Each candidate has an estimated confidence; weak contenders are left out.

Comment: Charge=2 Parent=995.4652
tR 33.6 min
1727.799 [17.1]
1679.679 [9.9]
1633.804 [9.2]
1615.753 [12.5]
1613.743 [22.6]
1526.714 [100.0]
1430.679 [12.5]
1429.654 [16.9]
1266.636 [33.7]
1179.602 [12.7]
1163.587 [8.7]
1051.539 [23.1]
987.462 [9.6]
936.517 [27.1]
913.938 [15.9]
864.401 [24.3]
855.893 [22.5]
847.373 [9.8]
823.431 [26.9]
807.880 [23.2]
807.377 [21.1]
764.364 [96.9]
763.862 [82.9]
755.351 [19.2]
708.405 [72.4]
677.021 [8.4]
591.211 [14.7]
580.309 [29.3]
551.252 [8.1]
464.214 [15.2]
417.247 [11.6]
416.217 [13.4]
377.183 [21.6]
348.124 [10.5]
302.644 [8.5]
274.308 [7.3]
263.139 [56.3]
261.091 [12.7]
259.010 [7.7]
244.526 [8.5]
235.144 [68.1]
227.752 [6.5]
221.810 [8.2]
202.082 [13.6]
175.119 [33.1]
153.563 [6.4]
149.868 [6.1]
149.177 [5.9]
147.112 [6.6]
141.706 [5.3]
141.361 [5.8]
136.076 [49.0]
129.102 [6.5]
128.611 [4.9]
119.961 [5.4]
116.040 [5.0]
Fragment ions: 175.119 y1 +R, 417.247 y3 +IE, 580.309 y4 +Y, 708.405 y5 +K, 823.431 y6 +D, 936.517 y7 +I, 1051.539 y8 +D, 1179.602 y9 +Q, 1266.636 y10 +S, 1429.654 y11 +M[Dioxidation], 1526.714 y12 +P, 763.862 y12++, 1613.743 y13 +S, 807.377 y13++, 1727.799 y14 +N, 864.401 y14++, 913.938 y15++ +V, 263.139 b2 +YV, 377.183 b3 +N, 464.214 b4 +S, 755.351 y12-NH3++, 855.893 y14-NH3++, 235.144 a2, 202.082 internal-NS, 261.091 internal-PM[Dioxidation], 348.124 internal-SPM[Dioxidation], 591.211 internal-PM[Dioxidation]SQD, 136.076 immonium Y, 764.364 y12++ isotope, 807.880 y13++ isotope
Candidate: YVNSPM[Dioxidation]SQDIDKYIER
Estimated probability: 90%
Calculated monoisotopic mass: 1988.9150 Da | Mass error: +0.4 ppm | Bonds covered: 14 of 15 | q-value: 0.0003 | Measured neutral mass: 1988.916 Da

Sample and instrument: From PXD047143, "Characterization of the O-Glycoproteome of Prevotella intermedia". The sample is from Prevotella intermedia ATCC 25611 = DSM 20706. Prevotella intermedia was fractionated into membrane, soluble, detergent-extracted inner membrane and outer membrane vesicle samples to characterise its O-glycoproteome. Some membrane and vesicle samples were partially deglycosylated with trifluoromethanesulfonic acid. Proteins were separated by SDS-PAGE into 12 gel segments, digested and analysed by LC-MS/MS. Experimental condition: strain: ATCC 25611. The digest was prepared with trypsin. Spectra were acquired on Orbitrap Fusion Lumos.